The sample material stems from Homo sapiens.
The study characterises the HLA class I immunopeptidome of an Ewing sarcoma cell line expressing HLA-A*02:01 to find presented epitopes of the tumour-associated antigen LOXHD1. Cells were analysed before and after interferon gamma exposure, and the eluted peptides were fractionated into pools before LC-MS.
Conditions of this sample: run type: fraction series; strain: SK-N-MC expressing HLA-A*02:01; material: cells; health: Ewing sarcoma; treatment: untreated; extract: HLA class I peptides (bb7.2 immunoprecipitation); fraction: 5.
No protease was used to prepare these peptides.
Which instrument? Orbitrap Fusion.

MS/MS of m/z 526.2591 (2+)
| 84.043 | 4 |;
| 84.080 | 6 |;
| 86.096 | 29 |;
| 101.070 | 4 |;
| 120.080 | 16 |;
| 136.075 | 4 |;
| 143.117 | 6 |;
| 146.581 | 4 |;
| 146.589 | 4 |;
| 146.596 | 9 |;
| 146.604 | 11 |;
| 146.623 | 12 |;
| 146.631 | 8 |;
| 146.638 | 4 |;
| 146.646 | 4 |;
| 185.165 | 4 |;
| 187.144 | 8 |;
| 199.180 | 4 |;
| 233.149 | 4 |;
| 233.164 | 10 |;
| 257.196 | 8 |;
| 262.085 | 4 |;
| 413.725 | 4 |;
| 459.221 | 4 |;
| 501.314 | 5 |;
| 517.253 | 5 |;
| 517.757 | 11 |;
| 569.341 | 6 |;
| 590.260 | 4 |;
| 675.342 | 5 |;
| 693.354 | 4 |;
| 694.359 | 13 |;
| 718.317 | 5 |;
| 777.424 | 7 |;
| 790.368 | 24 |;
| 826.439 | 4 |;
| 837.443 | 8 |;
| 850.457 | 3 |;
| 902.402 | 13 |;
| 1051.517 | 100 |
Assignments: y2 = 233.149 | b2 = 262.085 | b5 = 590.260 | b6 = 718.317 | b8-H2O = 902.402 | prec-H2O++ = 517.253 | immonium Q-NH3 = 84.043 | immonium L/I = 86.096 | immonium Q = 101.070
Interpretation: NM(+15.99)TQVQTTL
Certainty: very high
Precursor mass error: +2.0 ppm
Explained intensity: 18%
Cleavages seen: 4 of 8
Protein's organism: Homo sapiens
Precursor neutral mass: 1050.504 Da
Residues the ladder does not order: N1-M2, T3-V5, T8-L9